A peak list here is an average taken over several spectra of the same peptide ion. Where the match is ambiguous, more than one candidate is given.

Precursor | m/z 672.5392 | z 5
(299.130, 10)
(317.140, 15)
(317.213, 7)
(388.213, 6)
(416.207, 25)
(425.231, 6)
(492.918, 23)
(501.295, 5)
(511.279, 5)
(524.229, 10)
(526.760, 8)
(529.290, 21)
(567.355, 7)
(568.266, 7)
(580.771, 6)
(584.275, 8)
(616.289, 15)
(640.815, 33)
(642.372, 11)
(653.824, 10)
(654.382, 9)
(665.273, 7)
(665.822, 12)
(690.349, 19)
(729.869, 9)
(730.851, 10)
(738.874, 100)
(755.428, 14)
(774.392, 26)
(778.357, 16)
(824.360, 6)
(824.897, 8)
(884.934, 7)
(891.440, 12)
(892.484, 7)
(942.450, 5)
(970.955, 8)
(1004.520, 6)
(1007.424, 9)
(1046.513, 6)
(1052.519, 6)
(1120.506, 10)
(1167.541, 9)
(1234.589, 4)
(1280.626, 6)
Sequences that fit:
* TSQVIIMNHPGQIGN[Deamidated]GYAPVLDC[Carbamidomethyl]HTSHIAVK [90%]
Mods: deamidation on N15 and carbamidomethylation on C23 | Calculated mass: 3357.6598 Da | Share of listed intensity explained: 74% | Protein: Elongation factor 1-alpha (EF1A, Q41803) | Residues: 329-359 | Protein's organism: Zea mays
Peak identities: 317.213 is y3 | 567.355 is y5 | 654.382 is y6 | 755.428 is y7 | 892.484 is y8 | 1052.519 is y9 | 526.760 is y9^2+ | 1167.541 is y10 | 584.275 is y10^2+ | 1280.626 is y11 | 640.815 is y11^2+ | 690.349 is y12^2+ | 492.918 is y13^3+ | 774.392 is y14^2+ | 317.140 is b3 | 416.207 is b4 | 529.290 is b5 | 642.372 is b6 | 653.824 is b12^2+ | 738.874 is b14^2+ | 824.897 is b16^2+ | 299.130 is b3-18 | 511.279 is b5-18 | 729.869 is b14-18^2+ | 388.213 is a4 | 501.295 is a5 | 425.231 is PVLD internal | 568.266 is PGQIGN[Deamidated] internal

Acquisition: Taxon: Zea mays. MS2 fragmentation method: CID.